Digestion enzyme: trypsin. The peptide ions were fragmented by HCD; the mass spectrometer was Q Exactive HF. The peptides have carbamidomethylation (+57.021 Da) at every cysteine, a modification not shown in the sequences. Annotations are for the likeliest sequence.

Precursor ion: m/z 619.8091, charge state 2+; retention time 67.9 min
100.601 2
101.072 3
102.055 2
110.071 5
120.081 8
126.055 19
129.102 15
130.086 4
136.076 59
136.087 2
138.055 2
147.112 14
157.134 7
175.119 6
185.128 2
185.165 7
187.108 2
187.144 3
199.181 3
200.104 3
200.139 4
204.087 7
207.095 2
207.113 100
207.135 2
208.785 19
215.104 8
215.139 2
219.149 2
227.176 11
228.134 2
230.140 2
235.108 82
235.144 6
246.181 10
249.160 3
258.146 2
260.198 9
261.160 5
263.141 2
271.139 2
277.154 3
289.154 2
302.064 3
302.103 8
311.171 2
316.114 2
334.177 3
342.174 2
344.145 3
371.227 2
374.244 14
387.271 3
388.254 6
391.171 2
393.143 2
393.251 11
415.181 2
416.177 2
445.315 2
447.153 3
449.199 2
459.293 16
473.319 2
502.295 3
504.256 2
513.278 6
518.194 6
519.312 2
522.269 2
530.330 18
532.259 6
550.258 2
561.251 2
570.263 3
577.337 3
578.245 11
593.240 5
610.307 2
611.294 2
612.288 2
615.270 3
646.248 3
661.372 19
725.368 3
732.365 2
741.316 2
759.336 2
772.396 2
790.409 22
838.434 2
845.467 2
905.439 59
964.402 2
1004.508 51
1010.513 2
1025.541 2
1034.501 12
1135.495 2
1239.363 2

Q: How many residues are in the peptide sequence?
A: Length: 11 residues.

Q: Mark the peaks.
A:
147.112 y1 +K
260.198 y2 +I
388.254 y3 +Q
459.293 y4 +A
530.330 y5 +A
661.372 y6 +M
790.409 y7 +E
905.439 y8 +D
1004.508 y9 +V
235.108 b2 +AY
334.177 b3 +V
449.199 b4 +D
578.245 b5 +E
129.102 y1-H2O
130.086 y1-NH3
371.227 y3-NH3
772.396 y7-H2O
207.113 a2
611.294 p-NH3(2+)
187.108 internal VD-CO
200.104 internal AQ
215.104 internal VD
235.144 internal YV-CO
263.141 internal YV
271.139 internal AAQ
344.145 internal VDE
447.153 internal DEMA
101.072 imm Q
102.055 imm E
136.076 imm Y

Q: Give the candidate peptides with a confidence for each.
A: AYVDEMAAQIK
Probability correct: 99%

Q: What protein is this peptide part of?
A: Methionine--tRNA ligase (metG, A0A3Q8C8S7, Liquorilactobacillus hordei), residues 71 to 81.